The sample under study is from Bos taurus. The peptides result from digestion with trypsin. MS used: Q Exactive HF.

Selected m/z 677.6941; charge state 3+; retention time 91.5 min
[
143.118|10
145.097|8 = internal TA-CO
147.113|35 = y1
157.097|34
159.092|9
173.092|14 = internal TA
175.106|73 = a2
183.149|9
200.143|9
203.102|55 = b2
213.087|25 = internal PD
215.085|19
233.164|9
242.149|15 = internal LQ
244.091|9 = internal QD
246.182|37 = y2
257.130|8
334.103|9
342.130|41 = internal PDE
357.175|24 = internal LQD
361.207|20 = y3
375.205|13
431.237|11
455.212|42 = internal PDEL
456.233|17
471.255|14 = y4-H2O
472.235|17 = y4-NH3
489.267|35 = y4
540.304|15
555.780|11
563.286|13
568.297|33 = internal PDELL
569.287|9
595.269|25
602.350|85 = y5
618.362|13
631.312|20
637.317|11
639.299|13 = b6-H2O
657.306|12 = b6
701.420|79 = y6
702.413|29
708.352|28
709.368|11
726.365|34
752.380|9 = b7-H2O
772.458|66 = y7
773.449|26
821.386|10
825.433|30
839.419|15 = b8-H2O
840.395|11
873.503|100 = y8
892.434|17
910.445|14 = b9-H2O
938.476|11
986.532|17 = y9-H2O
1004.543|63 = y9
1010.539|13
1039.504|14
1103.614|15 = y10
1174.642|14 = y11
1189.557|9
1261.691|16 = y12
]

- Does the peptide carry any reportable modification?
  Nope.

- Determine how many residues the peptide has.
  Residues: 19.

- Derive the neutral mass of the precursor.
  The expression (m/z − 1.00728) × 3 evaluates to 2030.060 Da.

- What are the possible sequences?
  1) TTPDELLSAVMTAVLQDVK	0.99

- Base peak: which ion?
  Assignment for m/z 873.503: y8, i.e. the last 8 residues (TAVLQDVK), charge 1+.

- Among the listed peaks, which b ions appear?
  b2 and b6.

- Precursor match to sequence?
  Theoretical m/z 677.6941; mass error 0.0 ppm.

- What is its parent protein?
  Acetyl-CoA acyltransferase 1 (ACAA1, Q3ZC41), residues 59 to 77.